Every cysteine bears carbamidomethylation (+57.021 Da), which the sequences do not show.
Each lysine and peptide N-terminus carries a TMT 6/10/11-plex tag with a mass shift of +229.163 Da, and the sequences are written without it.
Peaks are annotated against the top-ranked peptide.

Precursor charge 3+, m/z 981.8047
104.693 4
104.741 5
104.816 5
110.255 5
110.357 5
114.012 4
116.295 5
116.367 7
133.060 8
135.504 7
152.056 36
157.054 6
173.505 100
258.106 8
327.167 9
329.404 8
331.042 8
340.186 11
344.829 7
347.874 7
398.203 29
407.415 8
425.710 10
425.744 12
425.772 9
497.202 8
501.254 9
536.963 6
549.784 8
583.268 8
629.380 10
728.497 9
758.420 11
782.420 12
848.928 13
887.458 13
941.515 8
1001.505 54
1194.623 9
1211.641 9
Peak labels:
133.060 → y1 +N
629.380 → b4
758.420 → b5 +E
887.458 → b6 +E
1001.505 → b7 +N
1211.641 → b9 +PL
1194.623 → b9-NH3
258.106 → AGE internal
340.186 → PLE internal
583.268 → PLEEN internal
Top candidate: GTQIEENPLEENILAGEAASQAGDSGN, 0.60
Measured neutral mass: 2942.392 Da

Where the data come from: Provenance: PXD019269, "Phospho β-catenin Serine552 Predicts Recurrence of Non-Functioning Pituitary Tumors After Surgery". The analysed material came from Homo sapiens. Phosphoproteomic comparison of non-functioning pituitary neuroendocrine tumours grouped as non-invasive/non-recurrent, invasive and recurrent, aiming to find phosphorylation markers of recurrence after surgery. Tumour lysates were pooled per subgroup, TMT 4-plex labelled, combined, fractionated into 12 fractions and each fraction run in duplicate. Conditions of this sample: material: pituitary tumour tissue; clinical group: non-functioning pituitary tumour; extract: TiO2 phosphopeptide enrichment; tmt channels: non-invasive/non-recurrent (126), invasive (127, 129), recurrent (130); fraction: bRPLC fraction 3. Proteins were cut into peptides with trypsin. Measured on LTQ Orbitrap (HCD).